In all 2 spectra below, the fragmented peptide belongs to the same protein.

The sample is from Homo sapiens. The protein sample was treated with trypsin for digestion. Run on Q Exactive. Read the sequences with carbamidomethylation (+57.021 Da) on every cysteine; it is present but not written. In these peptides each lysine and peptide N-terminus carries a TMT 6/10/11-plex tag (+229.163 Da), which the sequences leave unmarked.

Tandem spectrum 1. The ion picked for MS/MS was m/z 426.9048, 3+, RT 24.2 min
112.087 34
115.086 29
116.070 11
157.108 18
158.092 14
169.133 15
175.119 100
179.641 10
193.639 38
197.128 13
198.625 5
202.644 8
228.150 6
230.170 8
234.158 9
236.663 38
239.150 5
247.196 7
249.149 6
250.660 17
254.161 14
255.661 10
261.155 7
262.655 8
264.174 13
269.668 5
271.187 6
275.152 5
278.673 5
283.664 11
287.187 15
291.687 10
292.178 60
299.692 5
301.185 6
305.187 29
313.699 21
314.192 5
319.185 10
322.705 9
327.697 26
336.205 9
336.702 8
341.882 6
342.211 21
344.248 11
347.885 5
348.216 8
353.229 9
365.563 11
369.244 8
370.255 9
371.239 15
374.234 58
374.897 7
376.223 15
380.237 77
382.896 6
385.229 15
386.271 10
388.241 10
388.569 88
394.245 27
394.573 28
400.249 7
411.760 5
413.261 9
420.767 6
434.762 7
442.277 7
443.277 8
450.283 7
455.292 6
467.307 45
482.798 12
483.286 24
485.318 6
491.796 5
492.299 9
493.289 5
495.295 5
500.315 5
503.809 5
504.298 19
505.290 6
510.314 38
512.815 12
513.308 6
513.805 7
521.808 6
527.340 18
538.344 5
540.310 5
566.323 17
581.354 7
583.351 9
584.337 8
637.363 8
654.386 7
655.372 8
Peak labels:
112.087 → imm R-NH3
157.108 → y1-H2O
158.092 → y1-NH3
175.119 → y1
193.639 → b1++
230.170 → whole tag
250.660 → b2++
255.661 → y4-NH3++
264.174 → y4++
292.178 → b3-H3PO4++
299.692 → y5++
314.192 → y2-NH3
327.697 → b4-H3PO4++
353.229 → internal PVR
376.223 → b5-H3PO4++
386.271 → b1
394.245 → p-H3PO4+++
413.261 → y3-NH3
483.286 → b2-NH3
500.315 → b2
503.809 → b7-H3PO4++
510.314 → y4-NH3
527.340 → y4
581.354 → y5-NH3
583.351 → b3-H3PO4
654.386 → b4-H3PO4
Possible sequences:
  RNT[+79.9663]APVRR (confidence 99%)

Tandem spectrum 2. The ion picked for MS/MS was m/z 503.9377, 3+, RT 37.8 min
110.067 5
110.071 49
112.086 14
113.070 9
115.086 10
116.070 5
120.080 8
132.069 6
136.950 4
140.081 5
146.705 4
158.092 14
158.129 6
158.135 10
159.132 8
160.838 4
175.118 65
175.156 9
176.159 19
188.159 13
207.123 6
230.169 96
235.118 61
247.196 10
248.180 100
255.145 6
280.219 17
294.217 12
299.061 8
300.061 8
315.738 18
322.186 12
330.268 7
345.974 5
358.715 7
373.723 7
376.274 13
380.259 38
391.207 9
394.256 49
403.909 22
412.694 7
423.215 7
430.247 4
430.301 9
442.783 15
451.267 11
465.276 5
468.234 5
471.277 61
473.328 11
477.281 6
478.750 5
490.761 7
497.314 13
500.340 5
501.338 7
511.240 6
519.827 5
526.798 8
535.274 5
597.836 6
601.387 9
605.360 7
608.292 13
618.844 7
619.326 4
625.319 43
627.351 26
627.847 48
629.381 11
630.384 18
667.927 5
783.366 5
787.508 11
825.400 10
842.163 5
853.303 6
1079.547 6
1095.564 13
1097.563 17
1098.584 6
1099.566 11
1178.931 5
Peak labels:
110.071 → imm H
112.086 → imm R-NH3
120.080 → imm F
158.092 → y1-NH3
175.118 → y1
230.169 → whole tag
294.217 → b1++
322.186 → y2
391.207 → y3-H3PO4
394.256 → b3++
442.783 → b4++
471.277 → p-H3PO4+++
625.319 → y5-H3PO4
787.508 → b3
825.400 → y7-H3PO4
Possible sequences:
  KAEPHS[+79.9663]FR (confidence 99%)

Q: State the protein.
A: Tensin-2 (TNS2, Q63HR2).

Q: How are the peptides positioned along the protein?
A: KAEPHSFR (28-35), RNTAPVRR (89-96).

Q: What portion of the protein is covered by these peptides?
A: Covered: 16 of 1409 residues = 1%.